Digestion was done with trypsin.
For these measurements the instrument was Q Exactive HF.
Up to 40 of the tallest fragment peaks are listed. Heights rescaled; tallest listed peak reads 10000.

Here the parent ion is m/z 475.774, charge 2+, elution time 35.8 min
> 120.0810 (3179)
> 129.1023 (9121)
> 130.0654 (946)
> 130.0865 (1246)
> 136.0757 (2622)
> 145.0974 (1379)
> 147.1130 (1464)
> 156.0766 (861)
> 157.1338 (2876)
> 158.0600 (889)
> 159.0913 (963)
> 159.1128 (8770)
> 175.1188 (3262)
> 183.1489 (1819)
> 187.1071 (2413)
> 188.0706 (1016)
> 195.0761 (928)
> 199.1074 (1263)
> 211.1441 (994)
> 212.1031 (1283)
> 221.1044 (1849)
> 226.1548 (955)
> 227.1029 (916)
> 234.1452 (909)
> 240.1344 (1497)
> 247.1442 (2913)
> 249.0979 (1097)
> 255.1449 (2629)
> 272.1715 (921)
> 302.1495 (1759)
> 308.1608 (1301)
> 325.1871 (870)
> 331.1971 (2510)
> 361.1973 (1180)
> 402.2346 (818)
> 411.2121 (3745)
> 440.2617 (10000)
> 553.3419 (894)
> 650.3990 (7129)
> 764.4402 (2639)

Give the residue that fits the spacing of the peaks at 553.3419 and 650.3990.
A difference of 97.0571 is observed; it matches proline (P), residue mass 97.0528.

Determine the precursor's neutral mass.
Neutral mass = 2 × (m/z − 1.00728) = 949.533 Da.

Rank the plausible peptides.
SVNPLPAPR [firm]

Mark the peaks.
  159.11 a2+
  175.12 y1+
  183.15 PL-CO internal
  187.11 b2+
  211.14 PL internal
  212.10 NP internal
  255.14 y2-NH3+
  272.17 y2+
  325.19 NPL internal
  440.26 y4+
  553.34 y5+
  650.40 y6+
  764.44 y7+

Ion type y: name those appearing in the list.
y1, y2, y4, y5, y6 and y7.